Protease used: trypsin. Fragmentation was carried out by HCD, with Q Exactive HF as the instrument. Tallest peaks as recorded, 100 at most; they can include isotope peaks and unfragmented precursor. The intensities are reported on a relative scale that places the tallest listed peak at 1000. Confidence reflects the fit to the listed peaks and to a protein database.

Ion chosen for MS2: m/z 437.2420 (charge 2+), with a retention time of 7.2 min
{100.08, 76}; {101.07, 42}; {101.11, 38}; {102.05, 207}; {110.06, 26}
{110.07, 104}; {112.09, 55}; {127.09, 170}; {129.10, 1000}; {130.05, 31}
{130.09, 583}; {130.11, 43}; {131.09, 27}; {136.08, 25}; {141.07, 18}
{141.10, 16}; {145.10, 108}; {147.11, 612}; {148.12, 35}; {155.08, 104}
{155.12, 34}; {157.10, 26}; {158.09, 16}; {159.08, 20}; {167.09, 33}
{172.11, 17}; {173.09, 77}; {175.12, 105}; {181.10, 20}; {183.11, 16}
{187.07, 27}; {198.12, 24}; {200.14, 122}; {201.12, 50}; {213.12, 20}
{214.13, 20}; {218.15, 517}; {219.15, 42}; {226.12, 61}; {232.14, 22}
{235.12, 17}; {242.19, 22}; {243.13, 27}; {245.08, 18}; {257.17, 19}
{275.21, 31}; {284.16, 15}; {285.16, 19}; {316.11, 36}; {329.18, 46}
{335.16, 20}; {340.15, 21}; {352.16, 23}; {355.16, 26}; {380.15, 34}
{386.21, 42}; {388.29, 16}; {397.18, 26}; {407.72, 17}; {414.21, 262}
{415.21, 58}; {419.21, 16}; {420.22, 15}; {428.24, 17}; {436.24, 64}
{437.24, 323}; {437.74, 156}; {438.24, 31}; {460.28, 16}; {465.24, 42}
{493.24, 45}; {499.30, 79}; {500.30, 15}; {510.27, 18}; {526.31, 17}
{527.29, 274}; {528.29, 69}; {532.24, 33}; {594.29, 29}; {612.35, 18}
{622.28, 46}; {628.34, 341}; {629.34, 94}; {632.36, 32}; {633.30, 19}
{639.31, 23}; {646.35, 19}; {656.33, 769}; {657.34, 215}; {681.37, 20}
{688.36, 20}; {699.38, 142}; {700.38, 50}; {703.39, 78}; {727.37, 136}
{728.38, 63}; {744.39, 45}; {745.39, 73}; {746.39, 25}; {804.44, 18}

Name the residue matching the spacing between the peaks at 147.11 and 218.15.
Observed difference: 71.04. Matching residue: alanine (A). Residue mass: 71.04.

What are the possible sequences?
[+57.0215]-RAELEAK (very likely)

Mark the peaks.
101.11 Imm-K, 102.05 Imm-E, 112.09 Imm-R-NH3, 129.10 y1-H2O, 130.09 y1-NH3, 130.11 y1-H2O iso1, 131.09 y1-NH3 iso1, 147.11 y1, 148.12 y1 iso1, 200.14 y2-H2O, 201.12 y2-NH3, 214.13 b1, 218.15 y2, 219.15 y2 iso1, 243.13 int EL, 257.17 a2, 285.16 b2, 329.18 y3-H2O, 386.21 a3, 397.18 b3-NH3, 414.21 b3, 415.21 b3 iso1, 428.24 parent-H2O²⁺, 437.24 parent²⁺, 437.74 parent²⁺ iso1, 438.24 parent²⁺ iso2, 460.28 y4, 499.30 a4, 500.30 a4 iso1, 510.27 b4-NH3, 527.29 b4, 528.29 b4 iso1, 628.34 a5, 629.34 a5 iso1, 639.31 b5-NH3, 656.33 b5, 657.34 b5 iso1, 699.38 a6, 700.38 a6 iso1, 727.37 b6, 728.38 b6 iso1